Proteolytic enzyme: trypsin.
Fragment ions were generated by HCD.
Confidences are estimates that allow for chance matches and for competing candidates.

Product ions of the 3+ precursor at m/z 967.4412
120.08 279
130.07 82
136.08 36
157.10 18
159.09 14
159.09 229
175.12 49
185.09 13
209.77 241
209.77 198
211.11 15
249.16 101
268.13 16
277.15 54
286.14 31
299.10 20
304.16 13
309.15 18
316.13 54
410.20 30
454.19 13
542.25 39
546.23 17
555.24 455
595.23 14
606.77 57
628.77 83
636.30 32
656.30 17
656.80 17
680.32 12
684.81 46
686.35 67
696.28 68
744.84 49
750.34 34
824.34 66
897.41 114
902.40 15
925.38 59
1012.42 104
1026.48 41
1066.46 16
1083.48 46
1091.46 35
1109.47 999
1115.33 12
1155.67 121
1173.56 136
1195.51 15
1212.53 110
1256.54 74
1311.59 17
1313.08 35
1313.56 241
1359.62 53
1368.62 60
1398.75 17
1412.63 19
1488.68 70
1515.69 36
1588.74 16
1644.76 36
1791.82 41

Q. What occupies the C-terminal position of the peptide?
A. The residue is arginine (R).

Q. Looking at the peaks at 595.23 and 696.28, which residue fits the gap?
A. Delta = 101.05; match: threonine (T) (residue mass 101.05).

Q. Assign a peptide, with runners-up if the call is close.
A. YIPPNTPENFWEVGFPSTQTC(+57.02)MER
Match confidence: very high, 99%

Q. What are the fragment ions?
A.
* 1109.47 = y9+
* 555.24 = y9++
* 120.08 = immonium F
* 1313.56 = y11+
* 159.09 = immonium W
* 1173.56 = b10+
* 1012.42 = y8+
* 249.16 = a2+
* 628.77 = y10++
* 1256.54 = y10+
* 1488.68 = b12+
* 696.28 = y5+
* 686.35 = b6+
* 824.34 = y6+
* 925.38 = y7+
* 277.15 = b2+
* 316.13 = internal WE
* 175.12 = y1+
* 1791.82 = b15+
* 1026.48 = b9+
* 1644.76 = b14+
* 136.08 = immonium Y
* 1091.46 = y9-H2O+
* 636.30 = internal PPNTPE
* 286.14 = internal EVG
* 410.20 = internal PPNT
* 1412.63 = y12+
* 157.10 = internal VG
* 309.15 = internal PPN
* 546.23 = y9-H2O++
* 268.13 = internal EVG-H2O
* 595.23 = y4+
* 304.16 = y2+
* 185.09 = internal PS
* 454.19 = y7-H2O++

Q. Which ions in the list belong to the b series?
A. b2, b6, b9, b10, b12, b14 and b15.

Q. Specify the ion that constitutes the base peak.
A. m/z 1109.47, ion y9+, the last 9 residues (PSTQTCMER), charge 1+.

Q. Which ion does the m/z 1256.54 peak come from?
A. m/z 1256.54 corresponds to y10+, i.e. the last 10 residues (FPSTQTCMER), charge 1+.